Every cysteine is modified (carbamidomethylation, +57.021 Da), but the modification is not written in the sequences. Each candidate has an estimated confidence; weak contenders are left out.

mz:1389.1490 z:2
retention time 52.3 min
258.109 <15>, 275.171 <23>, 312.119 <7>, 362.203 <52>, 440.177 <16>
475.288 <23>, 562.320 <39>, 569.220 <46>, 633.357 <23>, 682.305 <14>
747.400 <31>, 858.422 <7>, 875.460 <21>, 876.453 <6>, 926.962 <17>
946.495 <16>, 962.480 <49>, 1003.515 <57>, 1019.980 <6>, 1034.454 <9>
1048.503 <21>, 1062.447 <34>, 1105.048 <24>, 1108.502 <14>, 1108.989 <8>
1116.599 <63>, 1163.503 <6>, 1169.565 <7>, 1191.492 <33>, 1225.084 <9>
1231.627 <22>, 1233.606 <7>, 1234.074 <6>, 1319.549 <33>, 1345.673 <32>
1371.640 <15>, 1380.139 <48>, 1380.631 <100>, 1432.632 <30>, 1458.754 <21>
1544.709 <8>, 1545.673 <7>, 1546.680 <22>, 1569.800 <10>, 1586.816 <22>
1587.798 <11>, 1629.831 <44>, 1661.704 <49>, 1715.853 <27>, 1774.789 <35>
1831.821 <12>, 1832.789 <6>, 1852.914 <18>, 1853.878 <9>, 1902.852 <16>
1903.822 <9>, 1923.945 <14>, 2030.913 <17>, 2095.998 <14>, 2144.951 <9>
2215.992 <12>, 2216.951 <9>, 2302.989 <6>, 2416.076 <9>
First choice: [-17.0265]-QAEQELGDAHEQLNDLGAQNASLSGAK
Match confidence: very strong
Lower-ranked matches: none
Molecular formula: C114H181N35O46
Calculated monoisotopic mass: 2776.2900 Da
Mass error: -2.4 ppm
Share of listed intensity explained: 88%
Bond coverage: 21 of 26
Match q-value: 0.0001
Taxon: Psylliodes chrysocephalus
Order taken from the database: Q1-E3, G7-D8, G25-K27
Peak assignments: 258.11 -> internal EQ; 275.17 -> y3; 312.12 -> b3; 362.20 -> y4; 440.18 -> b4; 475.29 -> y5; 562.32 -> y6; 569.22 -> b5; 633.36 -> y7; 682.31 -> b6; 747.40 -> y8; 875.46 -> y9; 926.96 -> y18^2; 946.50 -> y10; 962.48 -> y19^2; 1003.52 -> y11; 1034.45 -> a10; 1048.50 -> y21^2; 1062.45 -> b10; 1105.05 -> y22^2; 1108.50 -> b21^2; 1116.60 -> y12; 1163.50 -> a11; 1169.57 -> y23^2; 1191.49 -> b11; 1225.08 -> y24-17^2; 1231.63 -> y13; 1233.61 -> y24^2; 1319.55 -> b12; 1345.67 -> y14; 1380.14 -> parent-18^2; 1380.63 -> parent-17^2; 1432.63 -> b13; 1458.75 -> y15; 1546.68 -> b14; 1569.80 -> y16-17; 1586.82 -> y16; 1661.70 -> b15; 1715.85 -> y17; 1774.79 -> b16; 1831.82 -> b17; 1852.91 -> y18; 1902.85 -> b18; 1923.95 -> y19; 2030.91 -> b19; 2096.00 -> y21; 2144.95 -> b20; 2215.99 -> b21

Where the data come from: The biological source of the sample is Psylliodes chrysocephalus. Sample conditions: material: whole body, adult females (pool of 4). Peptides were produced with trypsin as the protease. Instrument: Q Exactive (fragmentation by HCD).